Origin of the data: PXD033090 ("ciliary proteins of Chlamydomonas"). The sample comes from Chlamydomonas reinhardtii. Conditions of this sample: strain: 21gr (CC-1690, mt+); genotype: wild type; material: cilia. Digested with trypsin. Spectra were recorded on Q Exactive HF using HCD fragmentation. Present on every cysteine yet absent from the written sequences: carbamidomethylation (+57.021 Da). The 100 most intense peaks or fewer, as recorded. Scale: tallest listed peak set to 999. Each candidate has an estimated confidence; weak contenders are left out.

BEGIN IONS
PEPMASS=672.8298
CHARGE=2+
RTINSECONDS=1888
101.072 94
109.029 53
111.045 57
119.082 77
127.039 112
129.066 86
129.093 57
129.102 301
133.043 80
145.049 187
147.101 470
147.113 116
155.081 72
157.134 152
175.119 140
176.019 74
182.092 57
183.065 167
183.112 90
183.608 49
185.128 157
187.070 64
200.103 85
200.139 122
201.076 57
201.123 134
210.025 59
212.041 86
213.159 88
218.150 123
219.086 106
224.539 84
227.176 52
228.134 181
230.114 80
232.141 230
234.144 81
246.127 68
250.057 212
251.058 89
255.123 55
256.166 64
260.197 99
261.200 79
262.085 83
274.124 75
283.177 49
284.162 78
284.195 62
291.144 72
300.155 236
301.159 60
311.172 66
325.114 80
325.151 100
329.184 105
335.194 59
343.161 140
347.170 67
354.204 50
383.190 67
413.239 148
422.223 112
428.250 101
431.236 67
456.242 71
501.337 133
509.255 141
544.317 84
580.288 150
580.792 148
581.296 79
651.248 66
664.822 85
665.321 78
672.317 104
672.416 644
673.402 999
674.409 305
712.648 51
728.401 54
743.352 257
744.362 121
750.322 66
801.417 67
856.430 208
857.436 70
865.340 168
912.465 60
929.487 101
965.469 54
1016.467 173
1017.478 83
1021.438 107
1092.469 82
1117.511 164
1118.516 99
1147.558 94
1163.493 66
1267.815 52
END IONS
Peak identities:
* 147.113 = y1
* 234.144 = y2
* 335.194 = y3
* 422.223 = y4
* 509.255 = y5
* 743.352 = y7
* 856.430 = y8
* 1016.467 = y9
* 1117.511 = y10
* 129.066 = b2
* 228.134 = b3
* 329.184 = b4
* 129.102 = y1-H2O
* 311.172 = b4-H2O
* 101.072 = a2
* 200.139 = a3
* 133.043 = Imm-C(cam)
* 744.362 = y7 iso1
* 857.436 = y8 iso1
* 1017.478 = y9 iso1
* 1118.516 = y10 iso1
Top candidate: GAVTCLAYSSTSK [98%]
Chemical formula: C56H93N15O21S | Theoretical neutral mass: 1343.6391 Da | Mass error: +4.4 ppm | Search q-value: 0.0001 | From protein: Uncharacterized protein (CHLRE_01g032150v5, A0A2K3E6T1) | Protein positions: 58-70 | Taxon: Chlamydomonas reinhardtii | Observed mass: 1343.645 Da | Residues the ladder does not order: G1-A2, A7-Y8